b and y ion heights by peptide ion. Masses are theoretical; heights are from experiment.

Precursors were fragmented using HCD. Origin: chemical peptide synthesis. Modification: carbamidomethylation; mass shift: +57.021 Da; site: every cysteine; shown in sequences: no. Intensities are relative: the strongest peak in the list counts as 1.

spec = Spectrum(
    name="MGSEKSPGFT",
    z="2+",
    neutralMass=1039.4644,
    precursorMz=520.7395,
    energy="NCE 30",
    ions=[(120.066,1.00,"y1"),(189.069,0.44,"b2"),(267.134,0.26,"y2"),(276.101,0.14,"b3"),(387.676,0.03,"b8^2+"),(405.144,0.08,"b4"),(421.208,0.40,"y4"),(426.709,0.04,"y8^2+"),(461.210,0.18,"b9^2+"),(508.240,0.20,"y5"),(533.239,0.07,"b5"),(620.271,0.19,"b6"),(636.335,0.23,"y6"),(765.378,0.14,"y7"),(774.345,0.50,"b8"),(852.410,0.30,"y8"),(909.431,0.70,"y9"),(921.413,0.39,"b9")]
)

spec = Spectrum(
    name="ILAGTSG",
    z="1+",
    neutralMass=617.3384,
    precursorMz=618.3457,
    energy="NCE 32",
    ions=[(163.071,0.34,"y2"),(227.175,1.00,"b2"),(264.119,0.16,"y3"),(298.213,0.22,"b3"),(321.140,0.09,"y4"),(355.234,0.10,"b4"),(392.178,0.27,"y5"),(456.282,0.07,"b5"),(505.262,0.07,"y6"),(543.314,0.03,"b6")]
)

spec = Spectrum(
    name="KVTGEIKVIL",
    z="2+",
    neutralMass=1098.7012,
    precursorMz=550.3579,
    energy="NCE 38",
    ions=[(132.102,0.10,"y1"),(228.171,0.23,"b2"),(245.186,0.32,"y2"),(329.218,0.06,"b3"),(428.269,0.16,"b8^2+"),(472.349,0.13,"y4"),(515.282,0.23,"b5"),(628.366,1.00,"b6"),(756.461,0.26,"b7"),(855.530,0.13,"b8"),(872.545,0.03,"y8")]
)

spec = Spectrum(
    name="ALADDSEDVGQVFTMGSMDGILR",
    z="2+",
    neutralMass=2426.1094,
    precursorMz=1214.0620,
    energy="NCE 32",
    ions=[(175.119,0.20,"y1"),(185.128,0.17,"b2"),(256.166,0.06,"b3"),(288.203,0.14,"y2"),(371.193,0.08,"b4"),(401.287,0.03,"y3"),(458.309,0.74,"y4"),(486.219,0.14,"b5"),(573.251,0.06,"b6"),(573.336,0.12,"y5"),(702.294,0.06,"b7"),(704.376,0.09,"y6"),(791.408,0.11,"y7"),(817.321,0.25,"b8"),(848.429,0.63,"y8"),(916.389,0.11,"b9"),(973.411,0.03,"b10"),(979.470,0.32,"y9"),(1080.518,0.58,"y10"),(1101.469,0.06,"b11"),(1200.538,0.05,"b12"),(1227.586,1.00,"y11"),(1326.654,0.50,"y12"),(1454.713,0.20,"y13"),(1511.734,0.97,"y14"),(1610.803,0.18,"y15"),(1725.830,0.13,"y16"),(1854.872,0.03,"y17"),(1941.904,0.03,"y18")]
)

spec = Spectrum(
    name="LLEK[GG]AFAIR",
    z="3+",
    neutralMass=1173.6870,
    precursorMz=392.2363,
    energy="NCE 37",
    ions=[(175.119,0.49,"y1"),(227.175,0.15,"b2"),(288.203,0.23,"y2"),(356.218,0.02,"b3"),(359.240,0.76,"y3"),(408.734,0.05,"b6^2+"),(410.245,0.04,"y6^2+"),(506.309,0.78,"y4"),(577.346,1.00,"y5"),(816.461,0.04,"b6"),(819.484,0.10,"y6"),(948.526,0.05,"y7")]
)

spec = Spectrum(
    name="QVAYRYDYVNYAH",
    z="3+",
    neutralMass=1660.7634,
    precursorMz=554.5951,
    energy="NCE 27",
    ions=[(156.077,0.69,"y1"),(227.114,0.19,"y2"),(228.134,0.12,"b2"),(302.148,0.09,"y5^2+"),(390.177,0.11,"y3"),(504.220,0.53,"y4"),(600.775,0.17,"y9^2+"),(603.289,0.26,"y5"),(682.307,0.28,"y10^2+"),(717.826,1.00,"y11^2+"),(718.336,0.89,"b11^2+"),(766.352,0.13,"y6"),(767.360,0.21,"y12^2+"),(881.379,0.07,"y7")]
)

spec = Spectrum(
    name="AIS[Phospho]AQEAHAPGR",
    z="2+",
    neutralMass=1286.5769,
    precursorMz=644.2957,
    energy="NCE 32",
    ions=[(175.119,0.26,"y1"),(185.128,0.09,"b2"),(232.140,0.06,"y2"),(329.193,1.00,"y3"),(352.127,0.07,"b3"),(400.230,0.67,"y4"),(433.217,0.05,"y8^2+"),(468.736,0.18,"y9^2+"),(537.289,0.53,"y5"),(552.235,0.05,"y10^2+"),(608.326,0.55,"y6"),(737.369,0.65,"y7"),(865.427,0.53,"y8"),(888.361,0.03,"b8"),(936.465,0.28,"y9"),(959.398,0.04,"b9"),(1103.463,0.06,"y10")]
)

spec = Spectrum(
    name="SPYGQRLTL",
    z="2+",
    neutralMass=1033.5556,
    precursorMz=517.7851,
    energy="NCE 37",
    ions=[(132.102,0.04,"y1"),(185.092,0.24,"b2"),(233.150,0.04,"y2"),(345.172,0.02,"b6^2+"),(348.155,0.02,"b3"),(474.269,0.10,"y8^2+"),(502.335,0.06,"y4"),(630.393,0.09,"y5"),(687.415,0.98,"y6"),(689.337,0.05,"b6"),(802.421,0.01,"b7"),(850.478,1.00,"y7"),(947.531,0.05,"y8")]
)

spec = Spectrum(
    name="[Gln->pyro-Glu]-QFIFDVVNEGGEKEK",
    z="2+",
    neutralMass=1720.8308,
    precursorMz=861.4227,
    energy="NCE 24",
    ions=[(147.113,0.18,"y1"),(276.155,0.15,"y2"),(372.192,0.63,"b3"),(404.250,0.14,"y3"),(519.260,0.22,"b4"),(544.783,0.45,"y10^2+"),(602.296,0.27,"y11^2+"),(634.287,0.99,"b5"),(647.336,0.34,"y6"),(675.830,0.79,"y12^2+"),(732.372,0.23,"y13^2+"),(733.356,0.65,"b6"),(776.378,0.27,"y7"),(832.424,0.31,"b7"),(890.421,0.83,"y8"),(989.490,1.00,"y9"),(1075.510,0.13,"b9"),(1088.558,0.33,"y10"),(1203.585,0.42,"y11"),(1350.654,0.18,"y12"),(1575.733,0.07,"b14")]
)